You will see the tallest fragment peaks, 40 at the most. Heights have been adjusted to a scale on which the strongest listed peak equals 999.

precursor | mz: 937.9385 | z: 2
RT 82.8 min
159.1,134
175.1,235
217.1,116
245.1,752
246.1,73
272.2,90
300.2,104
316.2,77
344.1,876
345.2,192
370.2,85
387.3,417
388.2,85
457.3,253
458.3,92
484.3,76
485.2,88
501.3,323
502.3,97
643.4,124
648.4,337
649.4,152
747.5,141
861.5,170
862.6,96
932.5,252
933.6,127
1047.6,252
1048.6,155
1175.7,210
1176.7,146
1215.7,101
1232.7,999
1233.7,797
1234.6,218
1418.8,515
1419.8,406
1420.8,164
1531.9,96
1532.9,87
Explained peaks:
175.1	y1
387.3	y3
501.3	y4
648.4	y5
747.5	y6
861.5	y7
932.5	y8
1047.6	y9
1175.7	y10
1232.7	y11
1418.8	y12
1531.9	y13
245.1	b2
344.1	b3
457.3	b4
643.4	b5
272.2	y2-H2O
370.2	y3-NH3
484.3	y4-NH3
1215.7	y11-NH3
217.1	a2
316.2	a3
159.1	imm. W
388.2	y3 iso1
458.3	b4 iso1
502.3	y4 iso1
649.4	y5 iso1
862.6	y7 iso1
933.6	y8 iso1
1048.6	y9 iso1
1176.7	y10 iso1
1233.7	y11 iso1
1419.8	y12 iso1
1532.9	y13 iso1
Call: DEVLWGQDANVFNPDR, 0.99
Modifications: none | Elemental formula: C82H119N23O28 | Mass error: +1.6 ppm | Matched intensity: 91% | Bond coverage: 13 of 15 | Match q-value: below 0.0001 | Protein's organism: Toxoplasma gondii | Precursor neutral mass: 1873.862 Da | Order not shown by the fragments: D1-E2, P14-D15

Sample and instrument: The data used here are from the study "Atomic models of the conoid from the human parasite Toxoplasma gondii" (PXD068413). Sample organism: Toxoplasma gondii. enzyme=trypsin. Tandem mass spectra were obtained on Orbitrap Eclipse. Expect fragment mass errors of up to 0.5 m/z.